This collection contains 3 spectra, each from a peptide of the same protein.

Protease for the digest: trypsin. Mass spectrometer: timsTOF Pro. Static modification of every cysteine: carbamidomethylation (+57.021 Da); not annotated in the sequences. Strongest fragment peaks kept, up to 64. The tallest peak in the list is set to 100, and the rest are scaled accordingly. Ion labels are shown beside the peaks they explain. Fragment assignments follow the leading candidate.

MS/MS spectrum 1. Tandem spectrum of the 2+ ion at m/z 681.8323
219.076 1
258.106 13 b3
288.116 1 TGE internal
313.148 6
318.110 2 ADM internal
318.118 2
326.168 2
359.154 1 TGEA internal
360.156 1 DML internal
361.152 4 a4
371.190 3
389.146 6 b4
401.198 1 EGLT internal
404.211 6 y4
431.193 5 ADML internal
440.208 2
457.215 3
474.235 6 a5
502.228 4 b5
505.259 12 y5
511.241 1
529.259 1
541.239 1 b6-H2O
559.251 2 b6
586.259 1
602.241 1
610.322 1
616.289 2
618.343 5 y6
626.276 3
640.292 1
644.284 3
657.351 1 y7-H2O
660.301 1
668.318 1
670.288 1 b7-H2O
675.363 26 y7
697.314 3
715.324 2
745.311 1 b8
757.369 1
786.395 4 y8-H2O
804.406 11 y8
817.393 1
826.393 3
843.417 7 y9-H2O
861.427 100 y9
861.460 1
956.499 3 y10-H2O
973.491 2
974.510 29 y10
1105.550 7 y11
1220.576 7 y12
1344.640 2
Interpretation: AADMLGEGLTGEAK 0.99

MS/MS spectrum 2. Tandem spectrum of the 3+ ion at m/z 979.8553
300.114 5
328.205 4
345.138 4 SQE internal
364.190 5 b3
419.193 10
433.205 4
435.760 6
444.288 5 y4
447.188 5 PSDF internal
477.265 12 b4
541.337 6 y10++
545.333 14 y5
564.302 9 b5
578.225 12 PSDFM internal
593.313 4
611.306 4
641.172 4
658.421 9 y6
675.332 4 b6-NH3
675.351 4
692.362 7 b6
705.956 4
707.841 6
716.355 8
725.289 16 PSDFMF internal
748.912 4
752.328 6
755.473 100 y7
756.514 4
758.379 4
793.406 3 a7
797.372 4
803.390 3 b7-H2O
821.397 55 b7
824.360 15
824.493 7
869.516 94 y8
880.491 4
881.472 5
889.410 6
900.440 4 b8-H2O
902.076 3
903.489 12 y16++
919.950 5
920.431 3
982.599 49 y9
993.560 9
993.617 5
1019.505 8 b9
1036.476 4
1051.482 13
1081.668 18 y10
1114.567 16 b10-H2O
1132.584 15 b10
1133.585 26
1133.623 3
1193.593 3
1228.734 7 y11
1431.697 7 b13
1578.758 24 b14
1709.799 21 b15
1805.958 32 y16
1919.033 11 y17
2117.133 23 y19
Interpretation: YSLISQEPTLPSDFMFVINPITGVIR 0.99

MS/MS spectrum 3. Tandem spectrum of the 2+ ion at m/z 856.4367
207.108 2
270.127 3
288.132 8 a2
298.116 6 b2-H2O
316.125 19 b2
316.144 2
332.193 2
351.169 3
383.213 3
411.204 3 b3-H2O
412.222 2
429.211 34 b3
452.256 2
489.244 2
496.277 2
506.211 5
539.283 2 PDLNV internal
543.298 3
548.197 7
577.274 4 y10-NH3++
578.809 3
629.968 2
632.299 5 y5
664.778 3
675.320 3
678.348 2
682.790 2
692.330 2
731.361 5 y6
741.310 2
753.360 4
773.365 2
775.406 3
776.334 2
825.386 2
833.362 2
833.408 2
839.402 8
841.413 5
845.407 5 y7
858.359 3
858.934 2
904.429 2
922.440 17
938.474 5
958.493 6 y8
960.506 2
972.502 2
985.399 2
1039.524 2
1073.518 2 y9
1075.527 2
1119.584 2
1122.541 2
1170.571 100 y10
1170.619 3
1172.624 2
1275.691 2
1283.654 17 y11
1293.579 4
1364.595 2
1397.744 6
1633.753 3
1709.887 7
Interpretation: EWIIPDLNVVENDR 0.99

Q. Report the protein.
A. Cadherin domain-containing protein (A0A8C9Z9I4, Sander lucioperca).

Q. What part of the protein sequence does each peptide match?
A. EWIIPDLNVVENDR (75-88), YSLISQEPTLPSDFMFVINPITGVIR (218-243), AADMLGEGLTGEAK (263-276).

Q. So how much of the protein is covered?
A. That is 54 of 439 residues, so 12%.